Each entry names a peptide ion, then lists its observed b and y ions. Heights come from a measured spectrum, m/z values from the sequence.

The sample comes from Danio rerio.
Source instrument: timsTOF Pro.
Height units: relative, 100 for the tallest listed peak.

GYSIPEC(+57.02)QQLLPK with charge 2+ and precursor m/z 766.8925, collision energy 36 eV
221.092 36 b2
244.166 27 y2
308.124 100 b3
357.250 27 y3
421.208 27 b4
470.334 29 y4
518.261 14 b5
598.392 19 y5
647.304 33 b6
726.451 25 y6
886.482 14 y7
935.393 14 b8
1015.524 16 y8
1063.451 6 b9
1112.577 34 y9
1289.620 6 b11

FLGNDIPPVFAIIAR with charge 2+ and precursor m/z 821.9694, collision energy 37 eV
246.156 1 y2
261.160 1 b2
318.181 2 b3
359.240 2 y3
432.224 2 b4
472.324 1 y4
543.361 1 y5
547.251 14 b5
660.335 15 b6
690.430 2 y6
757.388 1 b7
789.498 2 y7
854.441 1 b8
886.551 5 y8
953.509 1 b9
983.604 100 y9
1096.688 5 y10
1100.578 1 b10
1171.615 1 b11
1211.715 3 y11
1284.699 1 b12
1325.758 1 y12
1382.779 2 y13
1397.783 1 b13
1468.820 1 b14
1495.863 1 y14

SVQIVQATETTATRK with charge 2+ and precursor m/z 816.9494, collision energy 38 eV
303.214 8 y2
315.166 35 b3
404.262 12 y3
428.250 100 b4
475.299 17 y4
527.319 52 b5
576.346 3 y5
655.377 7 b6
677.394 16 y6
726.414 10 b7
806.437 4 y7
827.462 10 b8
907.484 8 y8
978.521 16 y9
1106.580 20 y10
1205.648 9 y11
1318.733 8 y12
1446.791 5 y13

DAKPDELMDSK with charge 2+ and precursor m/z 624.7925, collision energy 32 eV
349.172 76 y3
412.219 62 b4
480.212 72 y4
593.296 22 y5
722.339 38 y6
769.373 40 b7
837.366 84 y7
934.419 100 y8
1015.440 66 b9

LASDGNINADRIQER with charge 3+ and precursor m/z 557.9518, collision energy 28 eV
351.206 59 y5(2+)
387.187 69 b4
408.720 72 y6(2+)
432.220 100 y3
444.238 64 y7(2+)
501.260 85 y8(2+)
545.304 44 y4
557.802 81 y9(2+)
614.823 65 y10(2+)
643.334 32 y11(2+)
684.847 56 b13(2+)
700.847 56 y12(2+)
701.405 65 y5
744.363 81 y13(2+)
749.368 68 b14(2+)
779.882 36 y14(2+)
1285.661 31 y11

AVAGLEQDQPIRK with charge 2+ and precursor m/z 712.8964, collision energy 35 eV
412.255 51 b5
513.351 100 y4
641.409 12 y5
756.436 35 y6
1183.643 32 y10
1254.680 13 y11

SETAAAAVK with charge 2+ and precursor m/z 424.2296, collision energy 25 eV
317.218 61 y3
388.255 100 y4
389.167 48 b4
459.293 75 y5
530.330 82 y6
631.377 36 y7
760.420 16 y8